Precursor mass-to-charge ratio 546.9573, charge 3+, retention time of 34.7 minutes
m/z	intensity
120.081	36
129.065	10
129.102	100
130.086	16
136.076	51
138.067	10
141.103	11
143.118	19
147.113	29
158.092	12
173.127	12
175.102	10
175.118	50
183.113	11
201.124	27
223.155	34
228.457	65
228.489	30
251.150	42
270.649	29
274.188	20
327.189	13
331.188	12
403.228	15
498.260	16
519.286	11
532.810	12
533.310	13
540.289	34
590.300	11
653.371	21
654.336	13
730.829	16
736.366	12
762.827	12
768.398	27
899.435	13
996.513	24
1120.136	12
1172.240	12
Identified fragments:
- 175.118: y1 +R
- 274.188: y2 +V
- 403.228: y3 +E
- 540.289: y4 +H
- 270.649: y4++
- 653.371: y5 +I
- 327.189: y5++
- 768.398: y6 +D
- 996.513: y8 +DI
- 251.150: b2 +HL
- 158.092: y1-NH3
- 223.155: a2
- 136.076: Y immonium
Shortlist:
* HLYTKDIDIHEVR: firm
Formula: C73H115N21O22; Share of listed intensity explained: 40%; Cleavages seen: 8 of 12; Residues the ladder does not order: H1-L2, Y3-K5, D6-I7

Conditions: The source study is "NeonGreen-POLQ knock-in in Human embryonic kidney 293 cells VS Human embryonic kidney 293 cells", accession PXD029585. The sample analysed here came from Homo sapiens. Nuclear extracts (5 mg) immunoprecipitated with mNeonGreen-Trap magnetic agarose beads, on-bead trypsin/LysC digestion, C18 StageTip desalting; label-free nanoLC-MS/MS on Orbitrap Exploris 480. Enzyme used for proteolysis: trypsin. Mass spectrometer Orbitrap Exploris 480, fragmentation HCD.